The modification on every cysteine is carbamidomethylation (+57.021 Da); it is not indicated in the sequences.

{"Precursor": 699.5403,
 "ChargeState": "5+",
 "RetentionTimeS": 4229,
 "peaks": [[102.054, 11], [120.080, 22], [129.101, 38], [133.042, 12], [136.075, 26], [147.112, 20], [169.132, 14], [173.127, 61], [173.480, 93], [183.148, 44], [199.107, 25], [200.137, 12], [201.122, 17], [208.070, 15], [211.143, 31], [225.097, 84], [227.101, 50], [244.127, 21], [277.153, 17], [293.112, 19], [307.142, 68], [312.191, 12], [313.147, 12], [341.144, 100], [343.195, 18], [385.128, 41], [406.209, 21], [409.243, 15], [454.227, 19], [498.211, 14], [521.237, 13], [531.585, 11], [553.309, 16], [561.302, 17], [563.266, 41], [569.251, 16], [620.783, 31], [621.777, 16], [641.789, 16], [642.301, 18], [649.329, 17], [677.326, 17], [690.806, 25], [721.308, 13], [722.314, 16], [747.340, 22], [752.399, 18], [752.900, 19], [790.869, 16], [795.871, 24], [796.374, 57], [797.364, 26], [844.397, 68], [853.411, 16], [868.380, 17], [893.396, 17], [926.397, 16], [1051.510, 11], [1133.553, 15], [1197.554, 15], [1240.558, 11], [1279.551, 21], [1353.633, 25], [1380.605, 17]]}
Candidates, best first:
1) SHCIAEVEKDAIPENLPPLTAD(-18.01)FAEDKDVCK, 80%
Fragment annotation: {"341.144": "internal PEN", "225.097": "b2", "307.142": "y2", "844.397": "y15++", "227.101": "internal PE", "183.148": "internal IP-CO", "385.128": "b3", "563.266": "y15+++", "129.101": "y1-H2O", "620.783": "b11++", "211.143": "internal IP", "797.364": "b7", "690.806": "y12++", "1353.633": "b12", "199.107": "internal PE-CO", "795.871": "y14++", "747.340": "y13++", "120.080": "immonium F", "1279.551": "y11", "406.209": "y3", "244.127": "internal KD", "147.112": "y1", "454.227": "internal IPEN", "343.195": "internal KDV", "649.329": "y5", "677.326": "b12++", "893.396": "y7", "1380.605": "y12", "569.251": "b5", "926.397": "b8", "409.243": "internal PPLT", "498.211": "b4", "521.237": "y4", "133.042": "immonium C(cam)", "312.191": "internal PLT", "102.054": "immonium E", "1240.558": "b11"}

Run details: Source species: Homo sapiens. Experimental condition: material: brain, frontal cortex; hemisphere: right; extract: TiO2 phosphopeptide enrichment. Digestion of the proteins employed trypsin. Which instrument and fragmentation? Orbitrap Fusion and HCD.